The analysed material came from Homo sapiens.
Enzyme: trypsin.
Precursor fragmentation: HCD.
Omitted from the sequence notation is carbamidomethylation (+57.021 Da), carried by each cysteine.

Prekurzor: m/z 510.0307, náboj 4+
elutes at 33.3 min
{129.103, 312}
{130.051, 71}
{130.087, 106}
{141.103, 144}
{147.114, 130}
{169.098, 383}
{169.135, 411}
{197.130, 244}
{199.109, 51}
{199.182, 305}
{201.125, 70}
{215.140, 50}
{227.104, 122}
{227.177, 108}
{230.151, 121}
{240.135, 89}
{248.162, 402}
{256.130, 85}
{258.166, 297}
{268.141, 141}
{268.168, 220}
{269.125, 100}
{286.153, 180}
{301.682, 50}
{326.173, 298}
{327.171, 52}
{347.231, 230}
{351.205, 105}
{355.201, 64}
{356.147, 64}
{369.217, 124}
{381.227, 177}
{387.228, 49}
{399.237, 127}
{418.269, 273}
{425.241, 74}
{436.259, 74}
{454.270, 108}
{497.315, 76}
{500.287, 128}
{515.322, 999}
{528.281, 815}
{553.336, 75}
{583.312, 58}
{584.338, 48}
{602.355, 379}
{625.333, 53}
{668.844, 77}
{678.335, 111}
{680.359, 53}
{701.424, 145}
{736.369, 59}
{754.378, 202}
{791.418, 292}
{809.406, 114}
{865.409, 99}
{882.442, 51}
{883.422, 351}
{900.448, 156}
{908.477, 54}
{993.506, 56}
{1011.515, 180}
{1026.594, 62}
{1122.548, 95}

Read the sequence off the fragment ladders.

With m/z 510.0307 and charge 4+, the precursor has a neutral mass of 2036.094 Da.

Reading from the C-terminal end, the y series starts at water plus a proton (19.018):
y1 147.114: +128.096 = K
y2 248.162: +101.048 = T
y3 347.231: +99.069 = V
y4 418.269: +71.038 = A
y5 515.322: +97.053 = P
y6 602.355: +87.033 = S
y7 701.424: +99.069 = V
y 1026.594: +325.170 = an unread stretch
From the last y ion to the intact peptide (MH+): 1010.51 = an unread stretch

Series: b; read from: N-terminus; start: a proton (1.007):
b2 286.153: +285.146 = a mass that would fit E + R, or V + W
b3 399.237: +113.084 = L/I
b4 528.281: +129.044 = a gap consistent with E
b5 625.333: +97.052 = P
b6 754.378: +129.045 = E
b7 883.422: +129.044 = E
b8 1011.515: +128.093 = K

From these steps alone: (285.146 Da)L(129.044 Da)PEEK(325.170 Da)VSPAVTK. Each L may be isoleucine.

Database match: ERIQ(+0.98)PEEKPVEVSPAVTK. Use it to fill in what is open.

ER weighs 285.144, for the gap of 285.146.
Q(+0.98) weighs 129.043, for the gap of 129.044.
PVE weighs 325.164, for the gap of 325.170.
Whole peptide: calculated 2036.079 Da, measured 2036.094.

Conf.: 0.99
Labelled peaks:
- y5, 515.322
- b4, 528.281
- int(PV-28), 169.135
- y2, 248.162
- int(PA), 169.098
- y6, 602.355
- b7, 883.422
- y1-18, 129.103
- int(PVE), 326.173
- y5^2, 258.166
- y4, 418.269
- int(PV), 197.130
- y3, 347.231
- int(PAV), 268.168
- b6, 754.378
- b2, 286.153
- b8, 1011.515
- b3-18, 381.227
- y7, 701.424
- int(PA-28), 141.103
- b2-18, 268.141
- y1, 147.114
- a4, 500.287
- b3, 399.237
- int(PAVT), 369.217
- int(Q(+0.98)P), 227.104
- y2-18, 230.151
- int(EKPV), 454.270
- y1-17, 130.087
- b2-17, 269.125
- b7-18, 865.409
- b4-17^2, 256.130
- b11^2, 668.844
- y5-18, 497.315
- int(PVEV), 425.241
- y4-17^2, 201.125
- int(Q(+0.98)PE), 356.147
- int(EKP), 355.201
- y10, 1026.594
- b6-18, 736.369
- b8-18, 993.506
- b5, 625.333
- int(Q(+0.98)P-28), 199.109
- y6^2, 301.682